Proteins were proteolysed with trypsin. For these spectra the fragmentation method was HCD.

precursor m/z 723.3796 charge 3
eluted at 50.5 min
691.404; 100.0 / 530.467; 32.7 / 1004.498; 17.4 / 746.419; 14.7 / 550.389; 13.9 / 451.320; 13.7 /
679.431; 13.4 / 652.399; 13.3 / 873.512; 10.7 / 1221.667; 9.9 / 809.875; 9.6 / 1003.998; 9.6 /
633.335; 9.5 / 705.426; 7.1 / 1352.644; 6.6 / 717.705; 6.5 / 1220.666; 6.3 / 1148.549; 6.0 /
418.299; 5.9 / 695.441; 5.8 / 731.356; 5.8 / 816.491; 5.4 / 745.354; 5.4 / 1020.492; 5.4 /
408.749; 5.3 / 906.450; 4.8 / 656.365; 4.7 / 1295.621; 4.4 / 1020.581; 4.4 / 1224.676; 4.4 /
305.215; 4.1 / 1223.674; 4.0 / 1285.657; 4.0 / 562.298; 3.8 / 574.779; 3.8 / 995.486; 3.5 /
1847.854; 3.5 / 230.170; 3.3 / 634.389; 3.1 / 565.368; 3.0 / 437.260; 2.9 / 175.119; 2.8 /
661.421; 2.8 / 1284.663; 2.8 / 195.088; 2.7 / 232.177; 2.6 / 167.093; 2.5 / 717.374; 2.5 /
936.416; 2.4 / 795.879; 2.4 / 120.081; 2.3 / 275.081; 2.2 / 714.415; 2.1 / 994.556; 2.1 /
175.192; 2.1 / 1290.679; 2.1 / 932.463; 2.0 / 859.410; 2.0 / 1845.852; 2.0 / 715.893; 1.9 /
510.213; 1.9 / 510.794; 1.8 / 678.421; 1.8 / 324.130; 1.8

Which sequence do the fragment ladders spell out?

With m/z 723.3796 and charge 3+, the precursor has a neutral mass of 2167.117 Da.

The y ladder begins at 19.018 (water plus a proton) and is read from the C-terminus:
y1 451.320: +432.302 = K(+304.21)
y2 550.389: +99.069 = V
y3 679.431: +129.042 = E
y4 816.491: +137.060 = H
y5 873.512: +57.021 = G
y6 1020.581: +147.069 = F
The whole peptide (MH+) lies 1147.54 above the last y ion, matching an open gap

Stepping through the b ions from the N-terminus, beginning from a proton (1.007):
b2 562.298: +561.291 = tentatively C(+57.02) + P, or E + Q, after taking off the terminal +304.21, order unknown
b3 633.335: +71.037 = A
b4 746.419: +113.084 = L/I
b5 906.450: +160.031 = C(+57.02)
b6 1020.492: +114.042 = N
b7 1148.549: +128.057 = Q
b8 1295.621: +147.072 = F
b9 1352.644: +57.023 = G

Reading, N- to C-terminus: <561.291>ALC[Carbamidomethyl]NQFGHEVK[TMTpro] (unresolved stretches are given as masses). L stands for leucine or isoleucine, which have the same mass.

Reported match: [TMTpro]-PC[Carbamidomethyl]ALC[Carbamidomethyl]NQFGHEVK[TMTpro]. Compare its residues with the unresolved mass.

Gap 561.291 -> [TMTpro]-PC[Carbamidomethyl] (561.291)
Peptide mass: 2167.116 Da (calculated).

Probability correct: 0.99
Assignments:
b4	746.419
y2	550.389
y1	451.320
y3	679.431
y5	873.512
b11++	809.875
b3	633.335
b9	1352.644
precursor-NH3+++	717.705
b7	1148.549
y4	816.491
b10++	745.354
b6	1020.492
y4++	408.749
b5	906.450
b8	1295.621
y6	1020.581
tag ion	305.215
b2	562.298
y5++	437.260
y3-H2O	661.421
precursor-H2O+++	717.374
Imm-F	120.081
b12++	859.410
y6++	510.794
int. GHE	324.130